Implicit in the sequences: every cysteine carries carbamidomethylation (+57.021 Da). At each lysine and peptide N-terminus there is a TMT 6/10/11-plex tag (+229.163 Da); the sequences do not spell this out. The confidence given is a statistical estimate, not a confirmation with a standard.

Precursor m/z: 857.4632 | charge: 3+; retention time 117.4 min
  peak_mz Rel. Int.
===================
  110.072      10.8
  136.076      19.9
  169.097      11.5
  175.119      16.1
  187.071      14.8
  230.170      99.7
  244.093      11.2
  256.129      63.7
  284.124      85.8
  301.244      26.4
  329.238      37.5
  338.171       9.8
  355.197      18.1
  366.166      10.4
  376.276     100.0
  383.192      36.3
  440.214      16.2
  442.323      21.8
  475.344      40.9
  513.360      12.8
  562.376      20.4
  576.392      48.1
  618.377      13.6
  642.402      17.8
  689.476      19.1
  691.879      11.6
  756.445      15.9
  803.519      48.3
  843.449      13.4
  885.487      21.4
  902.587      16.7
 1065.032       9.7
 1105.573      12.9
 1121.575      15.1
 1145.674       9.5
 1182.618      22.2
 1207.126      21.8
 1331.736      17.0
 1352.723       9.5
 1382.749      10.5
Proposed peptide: VLAENEYGIGLPAETAESVK and a sodium ion in place of a proton (+21.982 Da), position not fixed by the fragments, 0.90
Species: Mus musculus
Precursor neutral mass: 2569.368 Da
Annotated peaks: y1 = 376.276 | y2 = 475.344 | y3 = 562.376 | y9 = 1182.618 | y11 = 1352.723 | y14(2+) = 843.449 | y18(2+) = 1065.032 | y19(2+) = 1121.575 | b1 = 329.238 | b2 = 442.323 | b3 = 513.360 | b4 = 642.402 | b5 = 756.445 | b6 = 885.487 | b8 = 1105.573 | a1 = 301.244 | internal PA = 169.097 | internal EN = 244.093 | immonium Y = 136.076 | intact tag = 230.170

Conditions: Sample species: Mus musculus. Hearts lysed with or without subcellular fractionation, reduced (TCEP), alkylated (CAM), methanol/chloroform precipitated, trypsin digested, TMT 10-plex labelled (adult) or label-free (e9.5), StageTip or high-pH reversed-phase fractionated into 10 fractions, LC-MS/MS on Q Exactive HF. Sample conditions: material: heart; mixed conditions: sexes and strains or genotypes in one TMT set; fraction: 3. Enzyme used for proteolysis: trypsin. Fragmentation by HCD; spectra measured on Q Exactive HF.